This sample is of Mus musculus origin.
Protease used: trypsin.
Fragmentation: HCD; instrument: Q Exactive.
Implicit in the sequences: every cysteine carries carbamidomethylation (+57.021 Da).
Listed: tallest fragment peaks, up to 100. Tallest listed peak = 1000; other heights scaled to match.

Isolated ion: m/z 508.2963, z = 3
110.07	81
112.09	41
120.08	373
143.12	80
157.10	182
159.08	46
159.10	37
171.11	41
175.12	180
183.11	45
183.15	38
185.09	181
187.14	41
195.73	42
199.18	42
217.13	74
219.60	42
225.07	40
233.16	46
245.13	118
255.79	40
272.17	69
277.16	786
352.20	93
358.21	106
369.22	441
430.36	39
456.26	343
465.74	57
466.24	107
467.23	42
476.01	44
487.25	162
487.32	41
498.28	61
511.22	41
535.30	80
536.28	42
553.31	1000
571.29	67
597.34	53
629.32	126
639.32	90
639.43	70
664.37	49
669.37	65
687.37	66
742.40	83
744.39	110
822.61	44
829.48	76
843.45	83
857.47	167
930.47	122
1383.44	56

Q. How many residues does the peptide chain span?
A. Length: 14 residues.

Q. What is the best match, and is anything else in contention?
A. {"IPFLESLGLPSPPR": "near certain, 98%"}

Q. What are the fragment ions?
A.
y(1): 175.12
y(2): 272.17
y(3): 369.22
y(4): 456.26
y(5): 553.31
y(5)^2: 277.16
b(3): 358.21
b(6): 687.37
b(8): 857.47
y(3)-NH3: 352.20
y(5)-H2O: 535.30
y(5)-NH3: 536.28
b(6)-H2O: 669.37
a(2): 183.15
int. PS-CO: 157.10
int. PS: 185.09
int. PF-CO: 217.13
int. PF: 245.13
int. PFLE: 487.25
imm. R-NH3: 112.09
imm. F: 120.08
Likely co-fragmented peptide: LGNTQGIISAFSTIMSVHR (4+), giving b(2) 171.11, y(4) 498.28, b(6) 571.29, y(5) 629.32, y(6) 742.40